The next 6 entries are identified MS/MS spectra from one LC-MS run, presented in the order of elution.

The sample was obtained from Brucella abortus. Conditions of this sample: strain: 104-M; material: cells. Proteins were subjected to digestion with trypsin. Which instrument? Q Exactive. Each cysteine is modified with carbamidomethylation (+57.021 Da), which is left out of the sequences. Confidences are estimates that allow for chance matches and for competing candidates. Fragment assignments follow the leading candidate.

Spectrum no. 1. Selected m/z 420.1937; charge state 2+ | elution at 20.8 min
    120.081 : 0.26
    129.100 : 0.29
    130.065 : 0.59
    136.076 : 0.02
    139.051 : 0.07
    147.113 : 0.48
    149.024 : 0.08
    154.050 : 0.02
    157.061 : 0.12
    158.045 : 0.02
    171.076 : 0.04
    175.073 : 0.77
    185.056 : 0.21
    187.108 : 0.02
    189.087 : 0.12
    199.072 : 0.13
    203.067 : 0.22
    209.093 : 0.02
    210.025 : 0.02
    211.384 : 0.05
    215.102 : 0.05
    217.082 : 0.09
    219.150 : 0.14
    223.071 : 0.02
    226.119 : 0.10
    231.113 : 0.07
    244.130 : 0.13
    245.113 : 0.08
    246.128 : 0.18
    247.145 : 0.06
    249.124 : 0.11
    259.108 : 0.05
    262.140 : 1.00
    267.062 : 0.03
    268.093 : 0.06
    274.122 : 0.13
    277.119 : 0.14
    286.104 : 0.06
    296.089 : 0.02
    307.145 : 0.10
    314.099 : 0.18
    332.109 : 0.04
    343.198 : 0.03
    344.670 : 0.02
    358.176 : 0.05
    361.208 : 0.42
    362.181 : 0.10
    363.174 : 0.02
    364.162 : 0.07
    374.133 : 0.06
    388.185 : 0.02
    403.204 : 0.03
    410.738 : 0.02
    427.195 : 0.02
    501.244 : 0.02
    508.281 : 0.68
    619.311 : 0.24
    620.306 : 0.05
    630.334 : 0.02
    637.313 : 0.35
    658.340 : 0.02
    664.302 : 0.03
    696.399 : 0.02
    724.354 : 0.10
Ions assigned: 120.081 imm. F | 147.113 y1 | 175.073 a2 | 185.056 b2-H2O | 187.108 int VD-CO | 189.087 int SE-CO | 199.072 int SE-H2O | 203.067 b2 | 215.102 int VD | 217.082 int SE | 219.150 int FV-CO | 244.130 y2-H2O | 245.113 y2-NH3 | 246.128 y4-NH3(2+) | 247.145 int FV | 249.124 int EF-CO | 259.108 int EF-H2O | 262.140 y2 | 277.119 int EF | 314.099 b3-H2O | 332.109 b3 | 343.198 y3-H2O | 361.208 y3 | 508.281 y4 | 619.311 y5-H2O | 637.313 y5 | 724.354 y6
Candidate peptides:
  DSEFVDK, probability 99%
Mods: none
Chemical formula: C36H54N8O15
Error: +2.4 ppm
Share of listed intensity explained: 72%
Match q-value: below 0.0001
Protein match: Small ribosomal subunit protein uS5 (rpsE, Q57CS5)
Species: Brucella abortus
Order not fixed by the main ion series: none

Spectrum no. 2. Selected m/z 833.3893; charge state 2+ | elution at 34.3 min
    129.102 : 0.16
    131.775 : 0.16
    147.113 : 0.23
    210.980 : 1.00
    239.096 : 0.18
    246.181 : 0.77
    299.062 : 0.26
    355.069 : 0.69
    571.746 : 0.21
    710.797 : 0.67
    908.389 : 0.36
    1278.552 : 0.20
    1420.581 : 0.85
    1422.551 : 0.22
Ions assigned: 129.102 y1-H2O | 147.113 y1 | 246.181 y2 | 571.746 b10(2+) | 710.797 b12(2+) | 908.389 b8 | 1420.581 b12
Candidate peptides:
  [-17.0265]-QYRPGHADYAYDVK, probability 90%
Mods: cyclisation to pyroglutamate on the N-terminus
Chemical formula: C76H104N20O23
Error: +3.4 ppm
Share of listed intensity explained: 54%
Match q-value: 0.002
Protein match: Chorismate synthase (aroC, Q57ET8)
Species: Brucella abortus
Order not fixed by the main ion series: Q1-D8, Y9-A10, Y11-D12

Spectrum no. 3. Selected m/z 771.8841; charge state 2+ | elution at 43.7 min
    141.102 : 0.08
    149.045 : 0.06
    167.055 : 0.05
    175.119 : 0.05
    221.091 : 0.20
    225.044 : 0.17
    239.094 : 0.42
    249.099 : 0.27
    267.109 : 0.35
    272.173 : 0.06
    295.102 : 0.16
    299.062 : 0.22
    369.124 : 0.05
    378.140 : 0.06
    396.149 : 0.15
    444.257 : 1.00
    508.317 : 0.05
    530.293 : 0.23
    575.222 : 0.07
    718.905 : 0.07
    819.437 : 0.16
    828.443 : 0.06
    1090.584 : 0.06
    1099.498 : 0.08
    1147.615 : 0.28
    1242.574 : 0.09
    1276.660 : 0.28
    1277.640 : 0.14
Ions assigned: 175.119 y1 | 249.099 b2-H2O | 267.109 b2 | 378.140 b3-H2O | 396.149 b3 | 444.257 y4 | 819.437 y7 | 1090.584 y10 | 1099.498 b10 | 1147.615 y11 | 1276.660 y12
Candidate peptides:
  EHEGGTLFIDPATR, probability 90%
Mods: none
Chemical formula: C67H103N19O23
Error: +4.0 ppm
Share of listed intensity explained: 56%
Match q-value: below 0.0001
Protein match: DNA mismatch repair protein MutS (mutS, Q57FM9)
Species: Brucella abortus
Order not fixed by the main ion series: E1-H2, G5-L7, F8-D10, P11-T13

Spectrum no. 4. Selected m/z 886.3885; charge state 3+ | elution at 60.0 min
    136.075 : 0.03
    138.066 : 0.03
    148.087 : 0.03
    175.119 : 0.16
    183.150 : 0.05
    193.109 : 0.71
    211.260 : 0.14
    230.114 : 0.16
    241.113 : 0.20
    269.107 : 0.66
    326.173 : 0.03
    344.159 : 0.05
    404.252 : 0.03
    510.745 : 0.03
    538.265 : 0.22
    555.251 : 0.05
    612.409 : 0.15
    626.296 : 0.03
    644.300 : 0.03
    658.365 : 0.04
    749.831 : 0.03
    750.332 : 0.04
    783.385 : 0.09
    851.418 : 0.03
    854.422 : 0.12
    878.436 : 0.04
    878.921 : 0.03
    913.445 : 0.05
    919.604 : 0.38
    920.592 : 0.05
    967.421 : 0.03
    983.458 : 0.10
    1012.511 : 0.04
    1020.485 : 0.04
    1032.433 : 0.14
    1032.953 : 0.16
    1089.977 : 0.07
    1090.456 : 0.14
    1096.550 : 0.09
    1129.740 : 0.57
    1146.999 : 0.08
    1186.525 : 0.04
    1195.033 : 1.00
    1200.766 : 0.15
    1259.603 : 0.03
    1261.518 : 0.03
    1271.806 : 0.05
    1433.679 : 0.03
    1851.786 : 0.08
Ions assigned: 136.075 imm. Y | 175.119 y1 | 241.113 a2 | 269.107 b2 | 326.173 int PLD | 510.745 y8(2+) | 538.265 y4 | 749.831 y12(2+) | 750.332 y6 | 1020.485 y8 | 1032.433 y17(2+) | 1089.977 y18(2+) | 1186.525 y20-NH3(2+) | 1195.033 y20(2+)
Candidate peptides:
  HMPLDMSFAESFEDRNPDAYER, probability 90%
Mods: none
Chemical formula: C114H165N31O39S2
Error: +4.3 ppm
Share of listed intensity explained: 41%
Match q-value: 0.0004
Protein match: Glucose-6-phosphate 1-dehydrogenase (zwf, Q578Q7)
Species: Brucella abortus
Order not fixed by the main ion series: H1-M2, P3-L4, M6-E10, S11-D14, R15-N16, P17-D18, A19-E21
Likely interfering peptide: TFHLGGTAQVVDSSYLEASYEGTVK (3+, m/z 887.10): 404.252 y4 | 783.385 y7 | 854.422 y8 | 1096.550 y10 | 1433.679 y13

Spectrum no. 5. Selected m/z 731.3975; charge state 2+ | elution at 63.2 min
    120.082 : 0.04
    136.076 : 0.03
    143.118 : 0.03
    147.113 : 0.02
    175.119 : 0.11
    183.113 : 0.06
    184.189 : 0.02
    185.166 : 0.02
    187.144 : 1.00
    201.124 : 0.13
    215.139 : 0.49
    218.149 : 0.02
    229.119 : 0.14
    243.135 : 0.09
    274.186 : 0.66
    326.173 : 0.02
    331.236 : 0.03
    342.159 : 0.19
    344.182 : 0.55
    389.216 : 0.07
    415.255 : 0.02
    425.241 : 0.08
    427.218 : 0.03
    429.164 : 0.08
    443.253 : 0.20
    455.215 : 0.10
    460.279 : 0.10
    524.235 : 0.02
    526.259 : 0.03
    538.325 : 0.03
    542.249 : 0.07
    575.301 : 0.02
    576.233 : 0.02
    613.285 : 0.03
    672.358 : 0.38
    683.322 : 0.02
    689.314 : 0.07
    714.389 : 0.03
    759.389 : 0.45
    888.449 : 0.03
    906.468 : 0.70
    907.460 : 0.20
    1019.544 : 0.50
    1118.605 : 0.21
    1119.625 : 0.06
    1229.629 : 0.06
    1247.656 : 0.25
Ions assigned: 120.082 imm. F | 147.113 y1 | 187.144 a2 | 201.124 y2-NH3 | 215.139 b2 | 218.149 y2 | 229.119 int EV | 243.135 int IE | 326.173 b3-H2O | 331.236 y3 | 344.182 b3 | 415.255 a4 | 425.241 b4-H2O | 429.164 int SPDE | 443.253 b4 | 455.215 int PDEI | 460.279 y4 | 538.325 b5-H2O | 575.301 y5 | 672.358 y6 | 759.389 y7 | 888.449 y8-H2O | 906.468 y8 | 1019.544 y9 | 1118.605 y10 | 1229.629 y11-H2O | 1247.656 y11
Candidate peptides:
  TIEVLFSPDEIAK, probability 99%
Mods: none
Chemical formula: C67H108N14O22
Error: +2.9 ppm
Share of listed intensity explained: 76%
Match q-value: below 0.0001
Protein match: Hypoxanthine phosphoribosyltransferase (hpt, Q57AR9)
Species: Brucella abortus
Order not fixed by the main ion series: T1-I2

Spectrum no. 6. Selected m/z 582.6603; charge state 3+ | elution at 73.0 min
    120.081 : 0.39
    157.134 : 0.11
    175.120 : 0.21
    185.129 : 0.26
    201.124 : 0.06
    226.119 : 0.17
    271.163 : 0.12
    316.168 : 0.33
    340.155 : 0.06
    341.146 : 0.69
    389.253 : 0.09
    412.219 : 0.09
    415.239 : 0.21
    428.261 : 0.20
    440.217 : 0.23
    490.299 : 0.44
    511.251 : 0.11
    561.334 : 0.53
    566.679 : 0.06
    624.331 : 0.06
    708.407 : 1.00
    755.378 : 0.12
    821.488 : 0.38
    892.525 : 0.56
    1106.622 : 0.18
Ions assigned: 120.081 imm. F | 157.134 a2 | 175.120 y1 | 185.129 b2 | 226.119 int PQ | 316.168 b3 | 341.146 int PQD | 389.253 y3 | 415.239 b4 | 440.217 int VPQD | 490.299 y4 | 511.251 int PQDVA | 561.334 y5 | 708.407 y6 | 755.378 b7 | 821.488 y7 | 892.525 y8 | 1106.622 y10
Candidate peptides:
  IAMVPQDVAIFATTIR, probability 99%
Mods: none
Chemical formula: C79H132N20O22S
Error: +2.6 ppm
Share of listed intensity explained: 90%
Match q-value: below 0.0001
Protein match: ABC transporter, ATP binding/permease protein (BruAb1_1700, Q57BG5)
Species: Brucella abortus
Order not fixed by the main ion series: I1-A2, P5-Q6, T14-I15